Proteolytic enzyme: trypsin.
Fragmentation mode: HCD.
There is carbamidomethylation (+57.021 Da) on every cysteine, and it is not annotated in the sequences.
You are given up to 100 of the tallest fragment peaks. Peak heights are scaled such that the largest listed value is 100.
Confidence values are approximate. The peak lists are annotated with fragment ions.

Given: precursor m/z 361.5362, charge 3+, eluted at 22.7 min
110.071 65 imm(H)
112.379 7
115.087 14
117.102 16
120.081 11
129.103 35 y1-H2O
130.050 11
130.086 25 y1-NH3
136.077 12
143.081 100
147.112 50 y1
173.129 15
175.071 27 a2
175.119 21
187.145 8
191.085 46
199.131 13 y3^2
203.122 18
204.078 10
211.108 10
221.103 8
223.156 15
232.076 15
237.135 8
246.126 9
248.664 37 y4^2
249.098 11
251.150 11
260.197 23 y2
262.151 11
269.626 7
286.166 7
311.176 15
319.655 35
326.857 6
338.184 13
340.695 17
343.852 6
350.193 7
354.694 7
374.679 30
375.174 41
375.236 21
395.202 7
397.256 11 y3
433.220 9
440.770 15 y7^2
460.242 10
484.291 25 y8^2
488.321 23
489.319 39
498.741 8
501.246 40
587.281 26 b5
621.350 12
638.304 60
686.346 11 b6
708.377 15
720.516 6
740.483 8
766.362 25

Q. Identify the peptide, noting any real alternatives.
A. DSIRDVHIK (almost certain)

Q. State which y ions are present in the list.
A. y1, y2, y3, y4, y7 and y8.